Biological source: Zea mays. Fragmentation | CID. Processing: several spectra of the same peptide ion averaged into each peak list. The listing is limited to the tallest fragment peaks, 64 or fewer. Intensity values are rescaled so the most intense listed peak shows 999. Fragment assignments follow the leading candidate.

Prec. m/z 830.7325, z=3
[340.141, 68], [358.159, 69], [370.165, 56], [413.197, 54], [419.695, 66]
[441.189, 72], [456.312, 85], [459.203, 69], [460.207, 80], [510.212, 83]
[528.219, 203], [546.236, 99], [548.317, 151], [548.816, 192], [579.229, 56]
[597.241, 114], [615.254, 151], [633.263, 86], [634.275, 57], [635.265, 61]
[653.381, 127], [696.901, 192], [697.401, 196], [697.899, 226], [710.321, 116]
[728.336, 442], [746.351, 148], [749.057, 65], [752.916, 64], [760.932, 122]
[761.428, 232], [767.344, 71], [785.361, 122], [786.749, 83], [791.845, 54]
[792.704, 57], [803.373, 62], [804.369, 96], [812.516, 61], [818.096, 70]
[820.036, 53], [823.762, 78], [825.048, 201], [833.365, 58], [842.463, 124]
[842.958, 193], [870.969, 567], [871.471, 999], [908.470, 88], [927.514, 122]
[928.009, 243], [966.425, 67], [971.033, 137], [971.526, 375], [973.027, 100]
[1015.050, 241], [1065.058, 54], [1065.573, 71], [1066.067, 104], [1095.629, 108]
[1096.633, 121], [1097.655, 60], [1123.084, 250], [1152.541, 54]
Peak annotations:
b6^2 370.165
b7^2 419.695
b13^2 791.845
precursor-17^3 825.048
y8 908.470
b16^2 966.425
b10 1152.541
Proposed sequence: RDAC(+57.02)VHVVNTWDEFTTALNNK 90%
Modified residues: carbamidomethylation on C4
Formula: C107H164N32O35S
Share of listed intensity explained: 7%
Bond coverage: 5 of 20